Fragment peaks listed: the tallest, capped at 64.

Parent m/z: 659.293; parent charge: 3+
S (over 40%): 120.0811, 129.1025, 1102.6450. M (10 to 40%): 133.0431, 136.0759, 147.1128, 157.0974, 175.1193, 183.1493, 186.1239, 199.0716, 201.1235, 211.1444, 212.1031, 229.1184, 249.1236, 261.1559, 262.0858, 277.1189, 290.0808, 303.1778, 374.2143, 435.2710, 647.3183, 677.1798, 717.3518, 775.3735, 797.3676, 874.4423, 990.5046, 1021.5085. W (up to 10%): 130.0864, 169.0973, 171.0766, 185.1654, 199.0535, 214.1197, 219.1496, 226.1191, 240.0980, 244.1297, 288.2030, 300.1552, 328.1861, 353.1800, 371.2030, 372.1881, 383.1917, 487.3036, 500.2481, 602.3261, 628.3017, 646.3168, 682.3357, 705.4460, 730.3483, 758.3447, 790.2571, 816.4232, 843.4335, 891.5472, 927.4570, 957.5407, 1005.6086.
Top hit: C(cam)EFSELLEQVAEQQNK with an aluminium ion in place of three protons (+23.958 Da) (unlocalised), 90%
Neutral mass: 1974.857 Da
Ions assigned: Imm-F 120.0811, y1-H2O 129.1025, y6 717.3518, a2 262.0858, b2 290.0808, a1 133.0431, y2 261.1559, b5 677.1798, y1 147.1128, y4-NH3 500.2481, y3-NH3 372.1881, y7 816.4232, y1-NH3 130.0864, b6 790.2571, y5-H2O 628.3017, y2-NH3 244.1297, internal VAE 300.1552, y5 646.3168, y3-H2O 371.2030, y8-NH3 927.4570

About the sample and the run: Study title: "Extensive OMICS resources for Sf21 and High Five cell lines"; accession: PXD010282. Species listed for the study: Spodoptera frugiperda and Trichoplusia ni. Conditions of this sample: strain: Sf21; material: cells; extract: tryptic peptides, high pH reversed-phase prefractionated; method: MaxQuant Andromeda peak list, HCD FTMS. Peptides were produced with trypsin as the protease. The peak lists were processed by MaxQuant, which moves fragments of known charge to their 1+ m/z.